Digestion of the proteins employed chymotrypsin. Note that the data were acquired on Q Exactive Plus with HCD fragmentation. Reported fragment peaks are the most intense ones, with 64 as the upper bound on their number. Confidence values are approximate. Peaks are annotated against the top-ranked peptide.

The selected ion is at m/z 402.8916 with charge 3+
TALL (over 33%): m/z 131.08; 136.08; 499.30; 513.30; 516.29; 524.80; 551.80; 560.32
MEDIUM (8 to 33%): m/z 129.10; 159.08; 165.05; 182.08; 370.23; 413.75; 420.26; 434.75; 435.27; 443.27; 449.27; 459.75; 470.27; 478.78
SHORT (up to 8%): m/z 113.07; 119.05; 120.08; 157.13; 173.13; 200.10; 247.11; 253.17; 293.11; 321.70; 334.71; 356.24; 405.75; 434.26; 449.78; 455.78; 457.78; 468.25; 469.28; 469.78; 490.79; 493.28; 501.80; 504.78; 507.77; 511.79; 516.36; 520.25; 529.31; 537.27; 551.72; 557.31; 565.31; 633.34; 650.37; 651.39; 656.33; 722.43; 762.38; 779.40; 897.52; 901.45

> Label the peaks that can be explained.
[(182.08, "y1 +Y"), (537.27, "y4 +RAQ"), (650.37, "y5 +I"), (779.40, "y6 +E"), (468.25, "y7 2+ +R"), (524.80, "y8 2+ +L"), (560.32, "y9 2+ +A"), (159.08, "b2 +SA"), (557.31, "b5 +LRE"), (413.75, "b7 2+ +IR"), (897.52, "b8 +A"), (449.27, "b8 2+"), (513.30, "b9 2+ +Q"), (293.11, "y2-NH3"), (520.25, "y4-NH3"), (633.34, "y5-NH3"), (762.38, "y6-NH3"), (459.75, "y7-NH3 2+"), (516.29, "y8-NH3 2+"), (551.80, "y9-NH3 2+"), (504.78, "b9-NH3 2+"), (131.08, "a2"), (529.31, "a5"), (200.10, "int. AQ"), (469.28, "int. IRAQ"), (470.27, "int. ALRE"), (136.08, "Y immonium")]

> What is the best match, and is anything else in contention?
SALREIRAQY (confidence 99%)